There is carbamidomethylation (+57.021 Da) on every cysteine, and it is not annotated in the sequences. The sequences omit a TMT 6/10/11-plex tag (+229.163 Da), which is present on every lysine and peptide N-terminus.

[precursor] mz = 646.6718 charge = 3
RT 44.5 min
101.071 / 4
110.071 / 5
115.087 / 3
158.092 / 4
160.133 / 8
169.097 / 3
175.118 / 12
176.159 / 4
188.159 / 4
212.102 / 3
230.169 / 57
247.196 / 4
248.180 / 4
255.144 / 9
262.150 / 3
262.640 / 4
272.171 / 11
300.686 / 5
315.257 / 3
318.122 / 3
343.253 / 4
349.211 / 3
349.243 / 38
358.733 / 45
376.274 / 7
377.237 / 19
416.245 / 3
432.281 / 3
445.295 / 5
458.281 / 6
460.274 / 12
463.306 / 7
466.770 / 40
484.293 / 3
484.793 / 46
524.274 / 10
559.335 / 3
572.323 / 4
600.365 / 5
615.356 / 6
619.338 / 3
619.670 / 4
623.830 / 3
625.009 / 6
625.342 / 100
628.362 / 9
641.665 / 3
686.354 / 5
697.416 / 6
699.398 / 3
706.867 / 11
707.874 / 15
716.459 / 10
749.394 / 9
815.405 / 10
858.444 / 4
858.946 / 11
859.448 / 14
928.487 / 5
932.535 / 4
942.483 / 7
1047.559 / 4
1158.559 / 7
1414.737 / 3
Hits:
1) FM(+15.99)PAAQDTDSKPR (0.99)
Modifications: oxidation on M2; Chemical formula: C78[13C]8H138N20[15N]2O26S; Monoisotopic mass: 1937.0082 Da; Cleavages seen: 9 of 12; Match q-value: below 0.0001; From protein: FYN-binding protein 1 (Fyb1, O35601); Observed mass: 1936.994 Da; Order taken from the database: P3-A4, A5-Q6, S10-K11
Annotation:
101.071 → immonium Q
158.092 → y1-17
175.118 → y1
230.169 → intact tag
255.144 → y2-17
272.171 → y2
349.243 → a1
358.733 → y4^2
377.237 → b1
416.245 → y5^2
460.274 → b2-64
466.770 → y6^2
524.274 → b2
623.830 → y9^2
625.342 → parent-64^3
628.362 → b4-64
699.398 → b5-64
707.874 → y11^2
716.459 → y4
932.535 → y6
942.483 → b7-64
1047.559 → y7
1158.559 → b9-64
1414.737 → y11

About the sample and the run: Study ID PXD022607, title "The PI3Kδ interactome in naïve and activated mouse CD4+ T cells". Sample source (organism): Mus musculus. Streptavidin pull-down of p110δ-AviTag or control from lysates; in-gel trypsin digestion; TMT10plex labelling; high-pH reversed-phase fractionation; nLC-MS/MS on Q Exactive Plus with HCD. Conditions of this sample: material: CD4+ T cell blasts; extract: streptavidin affinity purification; mixed: p110δ-AviTag vs control pull-down, unstimulated vs TCR-stimulated. Protease for the digest: trypsin. Fragmentation: HCD; instrument: Q Exactive Plus.